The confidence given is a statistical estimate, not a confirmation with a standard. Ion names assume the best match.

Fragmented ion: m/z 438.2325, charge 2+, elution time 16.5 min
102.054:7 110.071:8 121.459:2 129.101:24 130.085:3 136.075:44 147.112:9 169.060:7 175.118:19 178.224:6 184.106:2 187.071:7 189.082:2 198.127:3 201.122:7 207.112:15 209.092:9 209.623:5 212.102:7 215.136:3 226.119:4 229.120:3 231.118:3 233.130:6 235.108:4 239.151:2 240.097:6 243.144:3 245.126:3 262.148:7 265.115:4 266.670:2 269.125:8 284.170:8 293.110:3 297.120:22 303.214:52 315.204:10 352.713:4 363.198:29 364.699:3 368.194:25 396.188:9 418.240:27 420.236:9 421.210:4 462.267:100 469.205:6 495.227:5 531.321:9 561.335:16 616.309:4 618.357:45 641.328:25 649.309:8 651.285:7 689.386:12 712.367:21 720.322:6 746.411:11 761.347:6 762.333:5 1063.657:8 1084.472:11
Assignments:
175.118,y1 +R
262.148,y2 +S
363.198,y3 +T
462.267,y4 +V
561.335,y5 +V
618.357,y6 +G
689.386,y7 +A
746.411,y8 +G
187.071,b2 +EG
245.126,y2-NH3
169.060,b2-H2O
240.097,b3-H2O
297.120,b4-H2O
396.188,b5-H2O
102.054,a1
201.122,int(VT)
Proposed peptide: EGAGVVTSR (confident)
Precursor mass error: -0.5 ppm | Protein: GM14349p (anon-WO0153538.36, Q9VAC1) | Precursor neutral mass: 874.450 Da | Residues whose order the peaks leave open: none

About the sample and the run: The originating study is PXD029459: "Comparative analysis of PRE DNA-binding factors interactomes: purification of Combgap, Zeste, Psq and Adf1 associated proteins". organism=Drosophila melanogaster. The sample: strain: S2 cells; material: nuclear extract; extract: immunoprecipitation eluate. Digestion enzyme: trypsin. Tandem mass spectra were obtained on Orbitrap Fusion Lumos.